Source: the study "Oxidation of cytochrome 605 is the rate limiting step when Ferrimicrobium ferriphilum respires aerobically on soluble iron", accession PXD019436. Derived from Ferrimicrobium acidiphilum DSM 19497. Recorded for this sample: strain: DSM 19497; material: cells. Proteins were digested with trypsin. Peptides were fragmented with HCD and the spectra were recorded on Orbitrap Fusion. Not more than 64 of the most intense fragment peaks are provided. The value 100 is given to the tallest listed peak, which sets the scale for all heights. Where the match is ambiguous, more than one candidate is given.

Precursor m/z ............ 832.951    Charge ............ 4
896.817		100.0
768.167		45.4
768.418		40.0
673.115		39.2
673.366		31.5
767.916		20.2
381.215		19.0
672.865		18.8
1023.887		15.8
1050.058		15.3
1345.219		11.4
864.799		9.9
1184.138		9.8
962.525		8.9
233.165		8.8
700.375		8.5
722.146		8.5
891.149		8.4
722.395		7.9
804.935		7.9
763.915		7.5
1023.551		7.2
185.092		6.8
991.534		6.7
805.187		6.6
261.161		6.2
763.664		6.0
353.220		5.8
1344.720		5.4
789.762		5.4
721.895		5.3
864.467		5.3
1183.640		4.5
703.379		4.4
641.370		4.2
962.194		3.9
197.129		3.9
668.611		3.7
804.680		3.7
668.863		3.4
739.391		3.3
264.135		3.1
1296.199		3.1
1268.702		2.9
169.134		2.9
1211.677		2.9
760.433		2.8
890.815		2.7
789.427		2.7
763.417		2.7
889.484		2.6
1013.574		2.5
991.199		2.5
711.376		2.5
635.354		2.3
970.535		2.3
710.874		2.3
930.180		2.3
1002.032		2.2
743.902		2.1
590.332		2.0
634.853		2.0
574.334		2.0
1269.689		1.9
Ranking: {"LFPSPVPPGAPAVPSHTTLGHGPTGPVSVLQTGR": "probable"}
Modifications: none
Chemical formula: C151H238N42O43
Matched intensity: 69%
Backbone bonds with an ion: 15 of 33
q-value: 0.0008
Assignments: 233.165 -> a2 | 261.161 -> b2 | 381.215 -> PSPV internal | 574.334 -> y5 | 634.853 -> y13++ | 635.354 -> y13++ isotope | 641.370 -> b6 | 700.375 -> y21+++ | 703.379 -> y14++ | 760.433 -> y7 | 767.916 -> y32++++ | 768.167 -> y32++++ isotope | 768.418 -> y32++++ 2nd isotope | 789.427 -> y24+++ | 789.762 -> y24+++ isotope | 804.680 -> y33++++ | 804.935 -> y33++++ isotope | 805.187 -> y33++++ 2nd isotope | 864.467 -> y27+++ | 864.799 -> y27+++ isotope | 889.484 -> y18++ | 896.817 -> y28+++ | 962.194 -> y30+++ | 962.525 -> b20++ | 991.199 -> y31+++ | 991.534 -> y31+++ isotope | 1013.574 -> y10 | 1023.551 -> y32+++ | 1023.887 -> y32+++ isotope | 1050.058 -> y21++ | 1183.640 -> y24++ | 1184.138 -> y24++ isotope | 1211.677 -> y12 | 1268.702 -> y13 | 1296.199 -> y27++ | 1344.720 -> y28++ | 1345.219 -> y28++ isotope